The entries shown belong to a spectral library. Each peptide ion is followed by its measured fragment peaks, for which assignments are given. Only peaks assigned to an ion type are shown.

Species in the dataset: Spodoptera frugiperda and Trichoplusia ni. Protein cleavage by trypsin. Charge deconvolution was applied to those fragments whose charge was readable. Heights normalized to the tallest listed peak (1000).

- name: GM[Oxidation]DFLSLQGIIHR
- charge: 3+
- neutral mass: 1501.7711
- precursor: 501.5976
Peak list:
m/z 110.072: 210 (immonium H); m/z 120.081: 442 (immonium F); m/z 141.066: 154 (b2-CH4SO)
m/z 143.118: 358 (int. GI-CO); m/z 158.092: 104 (y1-NH3); m/z 171.113: 189 (int. GI)
m/z 173.128: 154 (int. LS-CO); m/z 175.119: 1000 (y1); m/z 183.113: 63 (int. LS-H2O)
m/z 201.123: 126 (int. LS); m/z 205.064: 137 (b2); m/z 235.107: 286 (int. DF-CO)
m/z 242.150: 73 (int. LQ); m/z 251.149: 105 (int. IH); m/z 263.102: 223 (int. DF)
m/z 295.151: 65 (y2-NH3); m/z 312.178: 221 (y2); m/z 320.090: 114 (b3)
m/z 376.188: 51 (int. DFL); m/z 425.261: 299 (y3); m/z 538.346: 70 (y4)
m/z 595.367: 707 (y5); m/z 603.281: 64 (b6-CH4SO); m/z 706.399: 164 (y6-NH3)
m/z 723.426: 364 (y6); m/z 836.507: 106 (y7); m/z 923.543: 320 (y8)
Posterior probability: 99%

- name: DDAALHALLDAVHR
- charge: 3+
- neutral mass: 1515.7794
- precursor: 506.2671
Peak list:
m/z 110.071: 1000 (immonium H); m/z 156.592: 111 (y2++); m/z 158.092: 40 (y1-NH3)
m/z 159.076: 190 (int. DA-CO); m/z 175.119: 573 (y1); m/z 181.108: 126 (int. HA-CO)
m/z 187.071: 78 (int. DA); m/z 203.066: 616 (a2); m/z 206.127: 85 (y3++)
m/z 209.103: 421 (int. HA); m/z 223.155: 88 (int. LH-CO); m/z 229.118: 50 (int. LD)
m/z 231.061: 854 (b2); m/z 241.645: 106 (y4++); m/z 251.148: 327 (int. LH)
m/z 274.103: 60 (a3); m/z 295.151: 127 (y2-NH3); m/z 302.098: 318 (b3)
m/z 312.177: 446 (y2); m/z 322.187: 464 (int. ALH); m/z 373.135: 100 (b4)
m/z 393.224: 304 (int. AALH); m/z 411.245: 314 (y3); m/z 435.271: 56 (int. LHAL)
m/z 482.283: 780 (y4); m/z 580.285: 66 (y5-NH3); m/z 597.309: 853 (y5)
m/z 605.266: 40 (b6-H2O); m/z 623.276: 131 (b6); m/z 676.302: 79 (b7-H2O)
m/z 694.313: 313 (b7); m/z 710.393: 538 (y6); m/z 779.403: 95 (a8)
m/z 789.388: 48 (b8-H2O); m/z 807.397: 145 (b8); m/z 823.477: 626 (y7)
m/z 876.500: 39 (y8-H2O); m/z 877.492: 51 (y8-NH3); m/z 894.514: 883 (y8)
m/z 1013.562: 84 (y9-H2O); m/z 1031.573: 741 (y9); m/z 1035.510: 54 (b10)
m/z 1144.660: 82 (y10); m/z 1215.700: 66 (y11); m/z 1286.731: 116 (y12)
Posterior probability: 99%

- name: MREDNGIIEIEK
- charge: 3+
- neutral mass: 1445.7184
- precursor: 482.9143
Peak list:
m/z 129.102: 863 (y1-H2O); m/z 130.086: 407 (y1-NH3); m/z 147.113: 858 (y1)
m/z 258.145: 414 (y2-H2O); m/z 271.122: 135 (b2-NH3); m/z 276.155: 386 (y2)
m/z 500.271: 160 (y4-H2O); m/z 518.281: 256 (y4); m/z 532.218: 301 (b4)
m/z 631.365: 443 (y5); m/z 675.287: 355 (a6); m/z 703.281: 1000 (b6)
Posterior probability: 99%

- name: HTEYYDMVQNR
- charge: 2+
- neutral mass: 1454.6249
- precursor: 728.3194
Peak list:
m/z 110.072: 1000 (immonium H); m/z 136.076: 54 (immonium Y); m/z 158.092: 19 (y1-NH3)
m/z 175.119: 76 (y1); m/z 203.103: 17 (int. TE-CO); m/z 211.119: 55 (a2)
m/z 221.104: 34 (b2-H2O); m/z 231.097: 27 (int. TE); m/z 239.114: 207 (b2)
m/z 272.136: 25 (y2-NH3); m/z 289.162: 18 (y2); m/z 350.146: 21 (b3-H2O)
m/z 368.156: 24 (b3); m/z 400.193: 24 (y3-NH3); m/z 417.220: 27 (y3)
m/z 516.290: 25 (y4); m/z 647.329: 193 (y5); m/z 762.356: 64 (y6)
m/z 791.295: 16 (b6-H2O); m/z 925.419: 88 (y7); m/z 1088.483: 134 (y8)
m/z 1199.511: 35 (y9-H2O); m/z 1217.524: 174 (y9); m/z 1300.561: 23 (y10-H2O)
m/z 1318.573: 167 (y10)
Posterior probability: 99%

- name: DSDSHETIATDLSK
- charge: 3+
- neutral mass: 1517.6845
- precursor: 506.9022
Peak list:
m/z 110.072: 1000 (immonium H); m/z 129.102: 784 (y1-H2O); m/z 130.086: 388 (y1-NH3)
m/z 147.113: 578 (y1); m/z 175.071: 700 (a2); m/z 185.056: 104 (b2-H2O)
m/z 201.123: 146 (int. LS); m/z 203.066: 220 (b2); m/z 216.134: 182 (y2-H2O)
m/z 217.082: 109 (int. TD); m/z 225.098: 204 (int. SH); m/z 234.145: 641 (y2)
m/z 267.109: 113 (int. HE); m/z 270.108: 199 (int. ATD-H2O); m/z 288.119: 195 (int. ATD)
m/z 322.115: 88 (int. DSH-H2O); m/z 340.124: 108 (int. DSH); m/z 347.229: 341 (y3)
m/z 354.141: 77 (int. SHE); m/z 462.256: 228 (y4); m/z 469.168: 107 (int. DSHE)
m/z 542.181: 82 (b5); m/z 563.304: 384 (y5); m/z 616.330: 141 (y6-H2O)
m/z 634.340: 432 (y6); m/z 671.225: 177 (b6); m/z 747.424: 87 (y7)
m/z 754.258: 256 (b7-H2O); m/z 772.273: 253 (b7); m/z 848.475: 122 (y8)
m/z 977.516: 77 (y9); m/z 1114.568: 84 (y10)
Posterior probability: 99%